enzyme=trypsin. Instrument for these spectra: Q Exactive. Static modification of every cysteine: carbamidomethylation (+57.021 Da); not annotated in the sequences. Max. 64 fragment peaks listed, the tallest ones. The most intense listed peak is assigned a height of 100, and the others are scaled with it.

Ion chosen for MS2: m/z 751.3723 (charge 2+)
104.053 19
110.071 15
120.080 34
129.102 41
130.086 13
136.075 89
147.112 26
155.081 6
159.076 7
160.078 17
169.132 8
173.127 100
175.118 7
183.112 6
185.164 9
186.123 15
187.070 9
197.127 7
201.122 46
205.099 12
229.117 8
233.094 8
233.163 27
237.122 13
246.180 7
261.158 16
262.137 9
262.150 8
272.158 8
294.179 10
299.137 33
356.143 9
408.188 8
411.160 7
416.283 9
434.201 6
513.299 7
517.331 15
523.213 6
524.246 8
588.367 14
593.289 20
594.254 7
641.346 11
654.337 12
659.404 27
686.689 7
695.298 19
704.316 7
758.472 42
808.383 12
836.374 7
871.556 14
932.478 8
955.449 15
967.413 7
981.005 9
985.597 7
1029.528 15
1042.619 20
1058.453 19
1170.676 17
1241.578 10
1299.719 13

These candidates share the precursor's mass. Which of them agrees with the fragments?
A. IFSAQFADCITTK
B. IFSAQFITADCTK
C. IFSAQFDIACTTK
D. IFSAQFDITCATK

Best fit: B

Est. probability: 0.99
Annotated peaks: y1-H2O at 129.102 | F immonium at 120.080 | a2 at 233.163 | y1 at 147.112 | y6 at 695.298 | b2 at 261.158 | y8 at 955.449 | y1-NH3 at 130.086 | y7 at 808.383 | y11 at 1241.578 | y3 at 408.188 | y5 at 594.254 | y4 at 523.213
Likely interfering peptide: TVEGAGNIVAATGLVK, 2+, precursor 750.42. Ions: b2 at 201.122 | y2 at 246.180 | y4 at 416.283 | y5 at 517.331 | y6 at 588.367 | y7 at 659.404 | y8 at 758.472 | y9 at 871.556 | y10 at 985.597 | y11 at 1042.619 | y13 at 1170.676 | y14 at 1299.719